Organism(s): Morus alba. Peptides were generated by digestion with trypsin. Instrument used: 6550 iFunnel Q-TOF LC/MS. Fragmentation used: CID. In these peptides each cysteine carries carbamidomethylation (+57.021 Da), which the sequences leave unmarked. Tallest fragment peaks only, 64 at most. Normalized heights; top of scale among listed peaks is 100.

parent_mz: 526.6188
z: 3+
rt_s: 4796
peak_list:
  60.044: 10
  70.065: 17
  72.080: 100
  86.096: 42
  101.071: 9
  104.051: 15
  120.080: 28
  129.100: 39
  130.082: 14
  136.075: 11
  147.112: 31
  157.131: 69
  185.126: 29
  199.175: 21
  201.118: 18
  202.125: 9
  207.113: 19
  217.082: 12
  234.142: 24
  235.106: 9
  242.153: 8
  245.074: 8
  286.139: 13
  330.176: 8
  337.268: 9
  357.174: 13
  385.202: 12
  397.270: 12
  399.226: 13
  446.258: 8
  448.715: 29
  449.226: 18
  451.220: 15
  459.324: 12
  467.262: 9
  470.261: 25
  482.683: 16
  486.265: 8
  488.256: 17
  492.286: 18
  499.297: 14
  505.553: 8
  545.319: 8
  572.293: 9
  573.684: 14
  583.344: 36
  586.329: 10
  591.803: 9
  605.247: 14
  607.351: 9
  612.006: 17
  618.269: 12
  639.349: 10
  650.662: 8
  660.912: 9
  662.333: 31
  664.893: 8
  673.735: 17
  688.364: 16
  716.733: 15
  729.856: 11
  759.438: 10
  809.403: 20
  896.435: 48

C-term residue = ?
It is lysine (K).

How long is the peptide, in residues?
15 residues.

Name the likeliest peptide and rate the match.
{"AIGVELVSFDEALSK": "secure"}

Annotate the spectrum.
- 60.044: Imm-S
- 72.080: Imm-V
- 86.096: Imm-L/I
- 120.080: Imm-F
- 147.112: y1
- 157.131: a2
- 185.126: b2
- 207.113: int SF-CO
- 217.082: int DE-CO
- 234.142: y2
- 235.106: int SF
- 242.153: b3
- 245.074: int DE
- 286.139: int GVE
- 399.226: int IGVE
- 448.715: y8++
- 470.261: b5
- 583.344: b6
- 662.333: y6
- 688.364: y13-H2O++
- 809.403: y7
- 896.435: y8

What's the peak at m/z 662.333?
Ion y6 is the peak at m/z 662.333: the last 6 residues (DEALSK), charge 1+.